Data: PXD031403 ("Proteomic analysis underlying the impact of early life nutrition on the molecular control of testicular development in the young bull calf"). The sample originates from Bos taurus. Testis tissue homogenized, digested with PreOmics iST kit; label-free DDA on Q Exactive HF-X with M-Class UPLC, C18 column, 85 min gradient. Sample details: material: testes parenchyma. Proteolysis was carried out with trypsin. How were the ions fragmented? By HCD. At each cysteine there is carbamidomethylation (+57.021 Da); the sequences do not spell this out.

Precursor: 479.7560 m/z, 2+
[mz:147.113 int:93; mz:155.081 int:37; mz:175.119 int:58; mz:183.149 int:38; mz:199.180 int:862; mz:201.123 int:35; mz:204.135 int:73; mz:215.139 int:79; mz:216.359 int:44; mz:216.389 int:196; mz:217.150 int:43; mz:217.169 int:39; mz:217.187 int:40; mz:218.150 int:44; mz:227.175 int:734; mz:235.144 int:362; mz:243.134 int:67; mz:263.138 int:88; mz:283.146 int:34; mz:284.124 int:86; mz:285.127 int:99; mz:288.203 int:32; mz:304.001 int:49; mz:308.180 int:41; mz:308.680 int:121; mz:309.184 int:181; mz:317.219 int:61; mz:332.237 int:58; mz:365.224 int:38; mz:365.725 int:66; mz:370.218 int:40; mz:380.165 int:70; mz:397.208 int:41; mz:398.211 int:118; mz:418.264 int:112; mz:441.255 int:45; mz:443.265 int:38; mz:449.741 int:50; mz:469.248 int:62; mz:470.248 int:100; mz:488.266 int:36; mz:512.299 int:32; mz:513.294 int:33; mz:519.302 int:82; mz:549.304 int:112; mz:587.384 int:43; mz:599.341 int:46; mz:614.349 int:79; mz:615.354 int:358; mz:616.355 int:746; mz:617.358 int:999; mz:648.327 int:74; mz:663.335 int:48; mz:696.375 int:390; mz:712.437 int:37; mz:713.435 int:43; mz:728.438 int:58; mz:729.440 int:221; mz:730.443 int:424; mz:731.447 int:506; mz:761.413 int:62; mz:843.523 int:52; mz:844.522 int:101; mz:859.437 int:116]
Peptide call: VYFMTLGK [very strong, 99%]
Elemental formula: C46H71N9O11S
Backbone bonds with an ion: 7 of 7
Source protein: Nik related kinase (A0A3Q1LI24)
Organism: Bos taurus
Precursor neutral mass: 957.497 Da
Assigned peaks:
[mz:147.113 int:93 <y1>; mz:155.081 int:37 <unassigned>; mz:175.119 int:58 <unassigned>; mz:183.149 int:38 <unassigned>; mz:199.180 int:862 <unassigned>; mz:201.123 int:35 <y4-NH3++>; mz:204.135 int:73 <y2>; mz:215.139 int:79 <unassigned>; mz:216.359 int:44 <unassigned>; mz:216.389 int:196 <unassigned>; mz:217.150 int:43 <unassigned>; mz:217.169 int:39 <unassigned>; mz:217.187 int:40 <unassigned>; mz:218.150 int:44 <unassigned>; mz:227.175 int:734 <unassigned>; mz:235.144 int:362 <a2>; mz:243.134 int:67 <unassigned>; mz:263.138 int:88 <b2>; mz:283.146 int:34 <unassigned>; mz:284.124 int:86 <unassigned>; mz:285.127 int:99 <unassigned>; mz:288.203 int:32 <unassigned>; mz:304.001 int:49 <unassigned>; mz:308.180 int:41 <unassigned>; mz:308.680 int:121 <unassigned>; mz:309.184 int:181 <unassigned>; mz:317.219 int:61 <y3>; mz:332.237 int:58 <unassigned>; mz:365.224 int:38 <unassigned>; mz:365.725 int:66 <unassigned>; mz:370.218 int:40 <unassigned>; mz:380.165 int:70 <unassigned>; mz:397.208 int:41 <unassigned>; mz:398.211 int:118 <unassigned>; mz:418.264 int:112 <y4>; mz:441.255 int:45 <unassigned>; mz:443.265 int:38 <unassigned>; mz:449.741 int:50 <unassigned>; mz:469.248 int:62 <unassigned>; mz:470.248 int:100 <unassigned>; mz:488.266 int:36 <unassigned>; mz:512.299 int:32 <unassigned>; mz:513.294 int:33 <unassigned>; mz:519.302 int:82 <unassigned>; mz:549.304 int:112 <y5>; mz:587.384 int:43 <unassigned>; mz:599.341 int:46 <unassigned>; mz:614.349 int:79 <unassigned>; mz:615.354 int:358 <unassigned>; mz:616.355 int:746 <unassigned>; mz:617.358 int:999 <unassigned>; mz:648.327 int:74 <unassigned>; mz:663.335 int:48 <unassigned>; mz:696.375 int:390 <y6>; mz:712.437 int:37 <unassigned>; mz:713.435 int:43 <unassigned>; mz:728.438 int:58 <unassigned>; mz:729.440 int:221 <unassigned>; mz:730.443 int:424 <unassigned>; mz:731.447 int:506 <unassigned>; mz:761.413 int:62 <unassigned>; mz:843.523 int:52 <unassigned>; mz:844.522 int:101 <unassigned>; mz:859.437 int:116 <y7>]